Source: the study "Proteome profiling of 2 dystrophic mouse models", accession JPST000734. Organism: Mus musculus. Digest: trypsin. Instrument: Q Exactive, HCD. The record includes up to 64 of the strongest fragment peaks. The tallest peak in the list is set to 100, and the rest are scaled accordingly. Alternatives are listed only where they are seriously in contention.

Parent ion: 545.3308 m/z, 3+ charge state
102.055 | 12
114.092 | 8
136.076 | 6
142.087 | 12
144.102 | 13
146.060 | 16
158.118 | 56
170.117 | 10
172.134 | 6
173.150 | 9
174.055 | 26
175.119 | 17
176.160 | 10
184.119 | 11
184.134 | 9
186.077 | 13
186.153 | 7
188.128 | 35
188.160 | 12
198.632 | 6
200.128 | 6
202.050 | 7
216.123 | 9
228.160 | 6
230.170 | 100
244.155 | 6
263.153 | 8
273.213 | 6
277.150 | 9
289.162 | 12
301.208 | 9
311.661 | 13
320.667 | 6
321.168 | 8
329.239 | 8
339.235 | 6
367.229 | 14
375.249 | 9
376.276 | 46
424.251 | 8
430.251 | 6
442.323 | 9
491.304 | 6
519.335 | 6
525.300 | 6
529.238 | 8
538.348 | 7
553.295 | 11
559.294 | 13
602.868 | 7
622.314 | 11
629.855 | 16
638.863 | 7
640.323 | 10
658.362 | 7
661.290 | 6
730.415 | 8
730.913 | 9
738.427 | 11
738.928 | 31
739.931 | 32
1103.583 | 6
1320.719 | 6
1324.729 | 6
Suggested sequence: [TMT6plex]-AEEVK[TMT6plex]QDK[TMT6plex], very likely, 90%
PTMs: a TMT 6/10/11-plex tag on the N-terminus, a TMT 6/10/11-plex tag on K5 and a TMT 6/10/11-plex tag on K8 | Chemical formula: C63[13C]12H127N14[15N]3O22 | Precursor mass error: +3.1 ppm | Bonds covered: 6 of 7 | Species: Mus musculus | Measured neutral mass: 1632.971 Da | Order not shown by the fragments: K5-Q6
Matched peaks:
mz,ion
102.06,imm. E
230.17,whole tag
273.21,a1
301.21,b1
376.28,y1
430.25,b2
491.30,y2
538.35,y5++
559.29,b3
602.87,y6++
629.86,b7++
658.36,b4